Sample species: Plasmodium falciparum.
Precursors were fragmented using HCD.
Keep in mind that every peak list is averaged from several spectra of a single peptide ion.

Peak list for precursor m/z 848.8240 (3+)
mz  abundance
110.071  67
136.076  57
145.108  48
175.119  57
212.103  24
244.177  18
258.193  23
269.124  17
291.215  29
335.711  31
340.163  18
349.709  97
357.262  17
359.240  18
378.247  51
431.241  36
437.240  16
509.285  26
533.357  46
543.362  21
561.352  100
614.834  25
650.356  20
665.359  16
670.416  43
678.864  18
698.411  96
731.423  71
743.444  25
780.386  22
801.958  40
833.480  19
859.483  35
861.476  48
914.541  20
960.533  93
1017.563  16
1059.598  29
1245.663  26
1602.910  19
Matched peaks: 145.108 [tag ion]; 175.119 [y1]; 258.193 [b1]; 357.262 [b2]; 801.958 [y13++]; 914.541 [y8]; 1602.910 [y13]
ID: (itraq4)-IVGC(cam)VGIVPFK(itraq4)GDNTIAQLVR 90%
Chemical formula: C109[13C]6H194N30[15N]2O30S; Theoretical neutral mass: 2543.4501 Da; Cleavages seen: 5 of 20; Order taken from the database: G3-V8, P9-D13, N14-V20